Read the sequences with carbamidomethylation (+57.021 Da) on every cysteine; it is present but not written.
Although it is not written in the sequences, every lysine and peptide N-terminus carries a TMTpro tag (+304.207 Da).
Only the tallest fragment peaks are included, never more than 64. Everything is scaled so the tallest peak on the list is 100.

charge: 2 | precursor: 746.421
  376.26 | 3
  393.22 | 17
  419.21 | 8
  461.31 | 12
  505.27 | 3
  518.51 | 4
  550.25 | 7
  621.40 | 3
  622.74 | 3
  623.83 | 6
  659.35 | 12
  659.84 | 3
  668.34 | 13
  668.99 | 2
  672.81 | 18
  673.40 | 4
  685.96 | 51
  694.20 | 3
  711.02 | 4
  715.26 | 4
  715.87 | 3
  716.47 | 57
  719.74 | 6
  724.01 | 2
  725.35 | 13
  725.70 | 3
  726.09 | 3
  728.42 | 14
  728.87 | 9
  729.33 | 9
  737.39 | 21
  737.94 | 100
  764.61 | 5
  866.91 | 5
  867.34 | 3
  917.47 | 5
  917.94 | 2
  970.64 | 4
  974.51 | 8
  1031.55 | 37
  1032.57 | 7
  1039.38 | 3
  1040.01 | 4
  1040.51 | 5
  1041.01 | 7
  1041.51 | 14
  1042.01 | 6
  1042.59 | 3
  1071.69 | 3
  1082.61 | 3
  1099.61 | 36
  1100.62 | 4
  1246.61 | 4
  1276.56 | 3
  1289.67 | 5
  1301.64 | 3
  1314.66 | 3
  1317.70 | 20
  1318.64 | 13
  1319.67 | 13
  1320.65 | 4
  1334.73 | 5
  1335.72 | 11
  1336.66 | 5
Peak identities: [(393.22, "y3"), (621.40, "y5"), (974.51, "y9"), (1031.55, "y10"), (461.31, "b1"), (970.64, "b7"), (1099.61, "b8"), (1246.61, "b9"), (1317.70, "b10"), (659.35, "b10 2+"), (376.26, "y3-NH3"), (505.27, "y4-NH3"), (668.34, "b4-H2O"), (725.35, "b5-H2O"), (1082.61, "b8-NH3"), (737.39, "parent-H2O 2+"), (1032.57, "y10 13C"), (1100.62, "b8 13C"), (1318.64, "b10 13C")]
ID: RGPAGQVEFAR
Reliability: 0.99
Also possible: n/a
PTMs: only the fixed ones | Matched intensity: 35% | Bond coverage: 7 of 10 | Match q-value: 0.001 | Precursor neutral mass: 1490.827 Da

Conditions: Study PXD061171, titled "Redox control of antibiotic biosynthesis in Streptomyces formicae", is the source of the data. Sample origin: Streptomyces formicae. Sample conditions: material: whole-cell biomass; medium: SFM agar; time: 5 days growth. Protease used: trypsin. Peptides were fragmented with CID and the spectra were recorded on Orbitrap Eclipse. Fragments were measured at unit resolution, so match them within 0.5 m/z.